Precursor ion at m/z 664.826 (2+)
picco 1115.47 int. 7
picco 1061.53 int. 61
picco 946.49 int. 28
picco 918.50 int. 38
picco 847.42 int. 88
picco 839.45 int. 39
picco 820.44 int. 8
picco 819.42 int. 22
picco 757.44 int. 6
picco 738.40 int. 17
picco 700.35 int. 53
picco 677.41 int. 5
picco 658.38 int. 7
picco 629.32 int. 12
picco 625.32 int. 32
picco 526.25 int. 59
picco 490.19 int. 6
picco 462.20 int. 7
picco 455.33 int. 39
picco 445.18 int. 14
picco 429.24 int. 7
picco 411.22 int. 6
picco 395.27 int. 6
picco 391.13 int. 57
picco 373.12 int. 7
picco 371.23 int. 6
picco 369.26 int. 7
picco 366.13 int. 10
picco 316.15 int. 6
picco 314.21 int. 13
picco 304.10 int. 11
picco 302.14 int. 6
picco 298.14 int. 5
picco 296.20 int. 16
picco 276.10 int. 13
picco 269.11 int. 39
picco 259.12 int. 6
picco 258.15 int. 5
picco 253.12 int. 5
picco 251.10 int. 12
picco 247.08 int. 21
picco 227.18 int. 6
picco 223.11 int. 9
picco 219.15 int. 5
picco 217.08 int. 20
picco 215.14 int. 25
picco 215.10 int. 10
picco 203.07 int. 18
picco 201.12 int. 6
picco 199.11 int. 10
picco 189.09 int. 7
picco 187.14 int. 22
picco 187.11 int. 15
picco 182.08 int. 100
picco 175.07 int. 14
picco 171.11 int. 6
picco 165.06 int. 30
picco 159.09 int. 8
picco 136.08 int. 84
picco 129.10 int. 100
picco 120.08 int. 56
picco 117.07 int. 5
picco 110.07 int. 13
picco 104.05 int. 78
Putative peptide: SGMDVTIVKTDY
ID confidence: very high, 99%
Runners-up: none
Modified residues: none | Theoretical neutral mass: 1327.6330 Da | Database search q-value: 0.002 | From protein: Acylglycerol kinase, mitochondrial (AGK, Q53H12) | Location: 91-102 | Organism: Homo sapiens | Measured neutral mass: 1327.637 Da
Peak assignments:
y1	182.08
y4	526.25
y5	625.32
y6	738.40
y7	839.45
b3	276.10
b4	391.13
b5	490.19
y7-H2O 2+	411.22
b4-H2O	373.12
a2	117.07
internal-VTI-H2O	296.20
internal-DVT-H2O	298.14
internal-GMD	304.10
internal-VTI	314.21
internal-DVT	316.15
internal-DVTI	429.24
imm(M)	104.05
imm(Y)	136.08

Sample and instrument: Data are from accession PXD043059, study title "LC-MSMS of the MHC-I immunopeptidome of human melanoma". Sample source (organism): Homo sapiens. Recorded for this sample: extract: MHC class I immunoprecipitated peptides. Sample preparation did not include digestion with a protease. Spectrometer: orbitrap.